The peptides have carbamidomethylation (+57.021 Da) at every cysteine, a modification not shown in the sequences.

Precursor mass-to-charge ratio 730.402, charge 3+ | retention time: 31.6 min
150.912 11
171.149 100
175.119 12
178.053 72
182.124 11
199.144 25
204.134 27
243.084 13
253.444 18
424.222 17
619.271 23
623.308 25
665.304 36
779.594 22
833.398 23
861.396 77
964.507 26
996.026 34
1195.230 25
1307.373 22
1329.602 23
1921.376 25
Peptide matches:
1) VVTELRGKNVEEVIAQGYGK | 90%
Modifications: none
Explained intensity: 38%
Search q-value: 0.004
Measured neutral mass: 2188.184 Da
Order taken from the database: T3-E11, E12-I14, A15-Q16, G17-Y18, G19-K20
Interpreted peaks:
150.912 11 ?
171.149 100 a2
175.119 12 ?
178.053 72 ?
182.124 11 ?
199.144 25 b2
204.134 27 y2
243.084 13 ?
253.444 18 ?
424.222 17 y4
619.271 23 ?
623.308 25 y6
665.304 36 ?
779.594 22 ?
833.398 23 ?
861.396 77 ?
964.507 26 y9
996.026 34 y18^2
1195.230 25 ?
1307.373 22 ?
1329.602 23 ?
1921.376 25 ?

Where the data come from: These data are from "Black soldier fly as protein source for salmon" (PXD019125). The sample originates from Salmo salar. Experimental condition: material: skin mucus; time: 7 weeks of feeding. The digest was prepared with trypsin. Tandem mass spectra were obtained on Q Exactive by means of HCD fragmentation.